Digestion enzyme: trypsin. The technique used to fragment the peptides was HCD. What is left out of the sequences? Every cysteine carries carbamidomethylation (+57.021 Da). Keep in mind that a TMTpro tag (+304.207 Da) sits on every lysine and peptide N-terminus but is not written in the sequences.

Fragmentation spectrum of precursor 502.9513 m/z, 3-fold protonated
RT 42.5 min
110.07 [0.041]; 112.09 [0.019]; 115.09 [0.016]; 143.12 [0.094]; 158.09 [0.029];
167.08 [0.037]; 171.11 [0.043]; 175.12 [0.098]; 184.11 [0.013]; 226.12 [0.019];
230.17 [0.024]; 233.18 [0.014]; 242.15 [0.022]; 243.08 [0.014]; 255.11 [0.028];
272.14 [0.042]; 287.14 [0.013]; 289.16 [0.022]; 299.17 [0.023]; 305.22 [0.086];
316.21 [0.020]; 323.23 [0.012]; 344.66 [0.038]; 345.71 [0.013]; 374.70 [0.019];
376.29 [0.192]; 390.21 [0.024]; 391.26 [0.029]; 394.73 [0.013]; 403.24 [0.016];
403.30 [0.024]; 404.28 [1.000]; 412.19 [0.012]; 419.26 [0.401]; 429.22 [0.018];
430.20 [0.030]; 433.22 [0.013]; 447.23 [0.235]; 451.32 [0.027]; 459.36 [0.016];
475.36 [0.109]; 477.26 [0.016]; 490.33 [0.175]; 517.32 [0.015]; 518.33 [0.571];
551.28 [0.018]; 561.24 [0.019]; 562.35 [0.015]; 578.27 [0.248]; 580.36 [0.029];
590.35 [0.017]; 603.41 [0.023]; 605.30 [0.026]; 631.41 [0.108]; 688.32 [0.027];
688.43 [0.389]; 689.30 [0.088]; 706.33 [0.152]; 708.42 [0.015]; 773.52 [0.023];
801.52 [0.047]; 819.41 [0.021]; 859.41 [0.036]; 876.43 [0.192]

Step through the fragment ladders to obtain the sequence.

For the precursor at m/z 502.9513 in charge state 3+, the neutral mass is 1505.832 Da.

y ladder from the C-terminus, baseline water + proton = 19.018:
y1 175.12: +156.10 = R
y2 289.16: +114.04 = N
y3 390.21: +101.05 = T
y4 447.23: +57.02 = G
y5 578.27: +131.04 = M
y6 706.33: +128.06 = Q
y7 819.41: +113.08 = L/I
y8 876.43: +57.02 = G
From the end of the y ladder to the whole peptide (MH+): 630.41 = a stretch of undetermined residues

The b ladder begins at 1.007 (a proton) and is read from the N-terminus:
b1 419.26: +418.25 = N with the terminal +304.21
b2 518.33: +99.07 = V
b3 631.41: +113.08 = L/I
b4 688.43: +57.02 = G
b5 801.52: +113.09 = L/I

Record: peptide NVIGLQMGTNR, matched; mass 1505.831 Da, calculated. The masses do not tell L from I, so that choice is not read from the ladders.

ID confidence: 99%
Interpreted peaks:
* 112.09 = imm R-17
* 143.12 = IG-28 internal
* 158.09 = y1-17
* 171.11 = IG internal
* 175.12 = y1
* 242.15 = LQ internal
* 272.14 = y2-17
* 289.16 = y2
* 299.17 = GLQ internal
* 305.22 = whole tag
* 344.66 = y6-18(2+)
* 390.21 = y3
* 391.26 = a1
* 419.26 = b1
* 429.22 = y4-18
* 430.20 = y4-17
* 447.23 = y4
* 490.33 = a2
* 518.33 = b2
* 561.24 = y5-17
* 578.27 = y5
* 603.41 = a3
* 631.41 = b3
* 688.32 = y6-18
* 688.43 = b4
* 689.30 = y6-17
* 706.33 = y6
* 773.52 = a5
* 801.52 = b5
* 819.41 = y7
* 859.41 = y8-17
* 876.43 = y8